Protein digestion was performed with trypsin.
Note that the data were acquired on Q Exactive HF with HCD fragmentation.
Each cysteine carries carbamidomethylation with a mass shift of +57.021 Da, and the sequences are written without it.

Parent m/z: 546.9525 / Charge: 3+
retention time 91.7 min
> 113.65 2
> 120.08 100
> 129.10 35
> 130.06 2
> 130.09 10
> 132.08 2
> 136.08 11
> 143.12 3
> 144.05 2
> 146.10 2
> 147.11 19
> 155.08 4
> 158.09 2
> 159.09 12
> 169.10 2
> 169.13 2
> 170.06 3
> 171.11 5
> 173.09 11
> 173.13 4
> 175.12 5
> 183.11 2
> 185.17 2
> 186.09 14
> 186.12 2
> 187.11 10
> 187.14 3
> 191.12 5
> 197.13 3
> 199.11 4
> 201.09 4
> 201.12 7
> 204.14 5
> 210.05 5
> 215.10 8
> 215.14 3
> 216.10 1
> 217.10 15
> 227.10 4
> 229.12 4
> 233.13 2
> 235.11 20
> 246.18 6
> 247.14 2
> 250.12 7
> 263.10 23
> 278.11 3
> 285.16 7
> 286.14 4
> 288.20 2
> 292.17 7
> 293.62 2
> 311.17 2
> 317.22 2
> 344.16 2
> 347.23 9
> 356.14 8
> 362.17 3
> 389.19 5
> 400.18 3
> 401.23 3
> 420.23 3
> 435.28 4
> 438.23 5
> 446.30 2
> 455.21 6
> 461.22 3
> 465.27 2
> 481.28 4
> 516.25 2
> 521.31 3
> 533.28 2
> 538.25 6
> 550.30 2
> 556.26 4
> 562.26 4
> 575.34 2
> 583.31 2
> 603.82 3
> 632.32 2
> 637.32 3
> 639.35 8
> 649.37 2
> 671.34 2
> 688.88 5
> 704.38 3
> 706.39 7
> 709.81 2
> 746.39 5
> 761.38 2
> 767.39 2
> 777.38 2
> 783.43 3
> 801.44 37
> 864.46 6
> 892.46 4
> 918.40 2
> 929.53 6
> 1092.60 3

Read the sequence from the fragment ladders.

Since the precursor at m/z 546.9525 has charge 3+, its neutral mass is 1637.836 Da.

For the y series, read from the C-terminus and start from water plus a proton (19.018):
y1 147.11: +128.09 = K
y2 246.18: +99.07 = V
y3 347.23: +101.05 = T
y4 446.30: +99.07 = V
y5 575.34: +129.04 = E
y6 704.38: +129.04 = E
y7 801.44: +97.06 = P
y8 929.53: +128.09 = K
y9 1092.60: +163.07 = Y
Intact peptide (MH+) less the final y ion: 546.24 = a gap of unknown composition

With a proton (1.007) as the starting point, the b ladder from the N-terminus reads:
b2 263.10: +262.09 = a mass that would fit D + F, or M + M
b3 362.17: +99.07 = V

The complement of y 1092.60 lies 185.08 from b 362.17: a mass that would fit A + N, or G + Q

What the steps support is {262.09}V{185.08}YKPEEVTVK; they leave the rest open.

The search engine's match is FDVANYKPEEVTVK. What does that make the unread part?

262.09 = FD (calculated 262.095)
185.08 = AN (calculated 185.080)
Calculated mass 1637.830 Da; observed 1637.836 Da.

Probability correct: 99%
Marked peaks: F immonium (120.08), y1-H2O (129.10), y1-NH3 (130.09), Y immonium (136.08), int(VA-CO) (143.12), y1 (147.11), int(AN-CO) (158.09), int(VA) (171.11), int(VT-CO) (173.13), int(VT-H2O) (183.11), int(AN) (186.09), int(DV-CO) (187.11), int(PE-CO) (199.11), int(VT) (201.12), int(DV) (215.10), y4-NH3^2 (215.14), int(PE) (227.10), int(EV) (229.12), a2 (235.11), y2 (246.18), int(NY-CO) (250.12), b2 (263.10), int(NY) (278.11), int(VAN) (285.16), int(DVA) (286.14), int(YK) (292.17), b3-H2O (344.16), y3 (347.23), int(PEE) (356.14), b3 (362.17), int(DVAN) (400.18), y7^2 (401.23), y4 (446.30), int(PEEV) (455.21), y8^2 (465.27), int(PEEVT) (556.26), y5 (575.34), y10^2 (603.82), y11^2 (639.35), y12^2 (688.88), y6 (704.38), y13^2 (746.39), y7 (801.44), y8 (929.53), y9 (1092.60)